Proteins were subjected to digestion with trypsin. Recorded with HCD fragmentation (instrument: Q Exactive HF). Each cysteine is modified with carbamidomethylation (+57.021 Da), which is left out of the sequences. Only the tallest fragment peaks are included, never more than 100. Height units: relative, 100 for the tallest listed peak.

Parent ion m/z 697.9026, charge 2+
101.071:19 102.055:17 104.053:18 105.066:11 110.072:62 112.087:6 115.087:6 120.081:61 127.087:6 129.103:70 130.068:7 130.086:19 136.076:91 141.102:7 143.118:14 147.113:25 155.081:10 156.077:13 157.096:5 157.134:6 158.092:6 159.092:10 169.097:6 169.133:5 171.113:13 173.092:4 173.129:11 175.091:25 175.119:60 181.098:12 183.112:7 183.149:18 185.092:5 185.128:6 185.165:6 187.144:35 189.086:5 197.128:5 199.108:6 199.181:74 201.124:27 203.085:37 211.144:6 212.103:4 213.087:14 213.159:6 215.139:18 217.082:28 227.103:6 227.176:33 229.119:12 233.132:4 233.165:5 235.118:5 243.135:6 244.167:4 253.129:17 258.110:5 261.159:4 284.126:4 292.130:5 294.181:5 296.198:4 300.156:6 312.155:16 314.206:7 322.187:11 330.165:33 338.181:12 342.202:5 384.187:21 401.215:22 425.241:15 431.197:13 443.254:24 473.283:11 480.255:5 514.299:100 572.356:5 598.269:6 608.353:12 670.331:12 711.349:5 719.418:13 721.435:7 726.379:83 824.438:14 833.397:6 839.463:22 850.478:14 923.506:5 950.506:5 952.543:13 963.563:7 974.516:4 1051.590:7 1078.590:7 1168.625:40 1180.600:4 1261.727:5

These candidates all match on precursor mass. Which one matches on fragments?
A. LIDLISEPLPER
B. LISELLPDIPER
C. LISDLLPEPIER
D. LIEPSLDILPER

Answer B: LISELLPDIPER.

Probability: 99%
Labelled peaks: 175.12 -> y1, 401.22 -> y3, 514.30 -> y4, 726.38 -> y6, 839.46 -> y7, 952.54 -> y8, 1168.63 -> y10, 227.18 -> b2, 314.21 -> b3, 443.25 -> b4, 158.09 -> y1-NH3, 384.19 -> y3-NH3, 296.20 -> b3-H2O, 425.24 -> b4-H2O, 199.18 -> a2, 312.16 -> int(ISE-H2O), 330.17 -> int(ISE), 102.06 -> imm E, 112.09 -> imm R-NH3